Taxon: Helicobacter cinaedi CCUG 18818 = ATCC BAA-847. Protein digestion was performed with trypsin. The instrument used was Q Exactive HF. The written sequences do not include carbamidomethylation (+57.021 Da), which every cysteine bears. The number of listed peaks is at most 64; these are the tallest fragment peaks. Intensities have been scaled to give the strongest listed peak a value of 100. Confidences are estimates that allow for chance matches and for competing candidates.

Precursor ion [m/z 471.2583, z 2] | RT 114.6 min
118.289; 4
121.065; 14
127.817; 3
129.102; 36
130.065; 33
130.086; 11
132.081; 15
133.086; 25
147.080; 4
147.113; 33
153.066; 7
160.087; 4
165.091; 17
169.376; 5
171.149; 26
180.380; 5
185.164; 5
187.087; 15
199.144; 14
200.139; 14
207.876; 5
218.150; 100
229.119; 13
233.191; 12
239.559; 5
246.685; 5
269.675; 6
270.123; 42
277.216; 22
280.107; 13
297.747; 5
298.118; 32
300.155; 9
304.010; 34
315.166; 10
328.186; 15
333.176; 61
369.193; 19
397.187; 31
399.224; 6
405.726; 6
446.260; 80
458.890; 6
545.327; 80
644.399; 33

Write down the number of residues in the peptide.
It contains 8 residues.

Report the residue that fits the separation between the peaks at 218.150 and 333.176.
The observed gap, 115.026, agrees with the residue mass of aspartate (D), 115.027.

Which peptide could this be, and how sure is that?
1. [-17.0265]-QWVVLDAK, 0.99

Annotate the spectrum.
y1-18 (129.102) | y1-17 (130.086) | y1 (147.113) | VV-28 internal (171.149) | VV internal (199.144) | y2-18 (200.139) | y2 (218.150) | LD internal (229.119) | a2 (270.123) | b2-18 (280.107) | b2 (298.118) | LDA internal (300.155) | y3-18 (315.166) | VLD internal (328.186) | y3 (333.176) | a3 (369.193) | b3 (397.187) | VLDA internal (399.224) | y4 (446.260) | y5 (545.327) | y6 (644.399)

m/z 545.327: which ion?
The ion observed at m/z 545.327 is y5. It represents the last 5 residues (VLDAK), charge 1+.